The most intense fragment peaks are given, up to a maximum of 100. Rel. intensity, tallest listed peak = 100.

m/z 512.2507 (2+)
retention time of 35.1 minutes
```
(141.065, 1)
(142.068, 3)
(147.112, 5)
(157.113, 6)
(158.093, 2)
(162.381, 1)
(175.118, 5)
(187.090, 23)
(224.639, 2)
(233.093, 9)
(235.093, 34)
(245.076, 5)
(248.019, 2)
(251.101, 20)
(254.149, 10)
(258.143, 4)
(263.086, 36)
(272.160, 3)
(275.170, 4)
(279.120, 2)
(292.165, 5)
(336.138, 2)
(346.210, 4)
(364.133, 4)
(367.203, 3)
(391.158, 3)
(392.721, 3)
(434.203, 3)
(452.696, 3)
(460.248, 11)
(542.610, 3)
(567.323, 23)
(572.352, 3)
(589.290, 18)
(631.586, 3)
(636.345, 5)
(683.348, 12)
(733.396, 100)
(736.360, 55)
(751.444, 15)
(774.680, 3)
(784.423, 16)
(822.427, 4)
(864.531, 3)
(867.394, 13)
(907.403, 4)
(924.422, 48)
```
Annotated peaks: y1 +K at 147.112 | y2 +Q at 275.170 | y3 +A at 346.210 | y4 +N at 460.248 | y5 +E at 589.290 | y6 +F at 736.360 | y7 +M at 867.394 | y7^2 at 434.203 | y8 +G at 924.422 | y2-NH3 at 258.143 | y8-NH3 at 907.403 | internal GMF at 336.138 | internal FEN at 391.158
Suggested sequence: VGMFENAQK
P(correct): 99%
Other possibilities: none
Modifications: none; Formula: C44H70N12O14S; Theoretical neutral mass: 1022.4855 Da; Mass error: +1.3 ppm; Share of listed intensity explained: 32%; Bond coverage: 8 of 8; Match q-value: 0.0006; Neutral mass: 1022.487 Da

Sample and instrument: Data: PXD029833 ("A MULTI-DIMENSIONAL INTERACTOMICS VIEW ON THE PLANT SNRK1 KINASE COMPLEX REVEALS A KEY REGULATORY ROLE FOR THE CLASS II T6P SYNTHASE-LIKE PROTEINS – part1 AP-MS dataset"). Taxonomy: Arabidopsis thaliana. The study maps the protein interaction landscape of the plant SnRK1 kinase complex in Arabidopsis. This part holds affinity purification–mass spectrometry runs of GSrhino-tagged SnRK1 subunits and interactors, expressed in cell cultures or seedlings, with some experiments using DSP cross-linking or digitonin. The proteins underwent trypsin digestion.